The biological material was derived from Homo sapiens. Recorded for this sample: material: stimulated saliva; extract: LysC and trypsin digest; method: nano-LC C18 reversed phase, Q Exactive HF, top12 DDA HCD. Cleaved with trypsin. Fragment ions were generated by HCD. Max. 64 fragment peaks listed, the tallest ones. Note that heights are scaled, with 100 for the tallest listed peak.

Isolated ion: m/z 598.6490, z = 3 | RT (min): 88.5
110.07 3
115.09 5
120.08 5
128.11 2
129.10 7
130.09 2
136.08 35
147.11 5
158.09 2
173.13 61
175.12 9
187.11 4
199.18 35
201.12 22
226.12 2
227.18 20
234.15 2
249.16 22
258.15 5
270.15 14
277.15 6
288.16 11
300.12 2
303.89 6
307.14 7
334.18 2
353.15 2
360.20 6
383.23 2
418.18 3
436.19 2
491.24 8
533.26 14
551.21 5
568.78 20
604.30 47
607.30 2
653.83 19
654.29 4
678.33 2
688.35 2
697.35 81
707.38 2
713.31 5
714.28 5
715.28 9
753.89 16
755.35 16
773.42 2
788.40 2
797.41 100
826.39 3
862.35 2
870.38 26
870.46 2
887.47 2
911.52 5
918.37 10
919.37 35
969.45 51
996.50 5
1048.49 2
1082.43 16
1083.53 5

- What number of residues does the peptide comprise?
  20 residues in total.

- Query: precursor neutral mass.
  Multiplying (m/z − 1.00728) by 3 gives a neutral mass of 1792.925 Da.

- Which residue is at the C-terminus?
  Arginine, R.

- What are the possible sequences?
  SISISVAAGSSRAGGFGGGR
Reliability: 0.99
Could also be: -

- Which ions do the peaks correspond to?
  m/z 797.41: y18++
m/z 697.35: y16++
m/z 173.13: a2
m/z 604.30: y14++
m/z 201.12: b2
m/z 568.78: y13++
m/z 653.83: y15++
m/z 753.89: y17++
m/z 533.26: y12++
m/z 270.15: b3-H2O
m/z 288.16: b3
m/z 175.12: y1
m/z 120.08: imm. F
m/z 258.15: internal SVA
m/z 187.11: internal SV
m/z 678.33: y8
m/z 788.40: y18-H2O++
m/z 383.23: b4-H2O
m/z 688.35: y16-H2O++
m/z 1048.49: y12-NH3
m/z 607.30: y7
m/z 158.09: y1-NH3

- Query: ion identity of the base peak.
  Identity of m/z 797.41: y18++ - the last 18 residues (SISVAAGSSRAGGFGGGR), charge 2+.